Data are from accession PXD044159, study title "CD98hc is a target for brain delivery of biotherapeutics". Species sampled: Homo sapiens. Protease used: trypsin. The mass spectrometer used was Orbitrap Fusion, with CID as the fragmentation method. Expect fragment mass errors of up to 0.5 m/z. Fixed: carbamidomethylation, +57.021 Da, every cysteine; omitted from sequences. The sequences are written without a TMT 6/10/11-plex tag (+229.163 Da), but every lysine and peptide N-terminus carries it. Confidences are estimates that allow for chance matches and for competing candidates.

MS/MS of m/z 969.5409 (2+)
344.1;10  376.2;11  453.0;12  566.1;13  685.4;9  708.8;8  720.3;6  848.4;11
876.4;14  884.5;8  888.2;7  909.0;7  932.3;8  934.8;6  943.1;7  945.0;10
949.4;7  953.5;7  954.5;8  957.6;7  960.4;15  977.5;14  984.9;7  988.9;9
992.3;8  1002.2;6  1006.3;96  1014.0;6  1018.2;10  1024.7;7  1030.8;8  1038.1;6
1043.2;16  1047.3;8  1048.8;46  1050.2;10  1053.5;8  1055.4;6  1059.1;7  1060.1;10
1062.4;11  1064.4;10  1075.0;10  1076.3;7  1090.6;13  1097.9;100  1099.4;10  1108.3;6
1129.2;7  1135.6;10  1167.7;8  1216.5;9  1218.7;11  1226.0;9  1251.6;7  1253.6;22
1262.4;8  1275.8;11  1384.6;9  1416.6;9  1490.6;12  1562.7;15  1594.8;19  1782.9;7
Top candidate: NPLMYLTGVQTDK, probability 0.99
Modified residues: only the fixed ones | Calculated mass: 1937.0698 Da | Explained intensity: 21% | Bonds covered: 8 of 12 | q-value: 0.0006 | Order not fixed by the main ion series: P2-L3, G8-V9, Q10-D12
Interpreted peaks: 344.1 b1, 376.2 y1, 685.4 b4, 720.3 y4, 848.4 b5, 876.4 y6, 977.5 y7, 1062.4 b7, 1090.6 y8, 1218.7 b9, 1253.6 y9, 1384.6 y10, 1562.7 b12, 1594.8 y12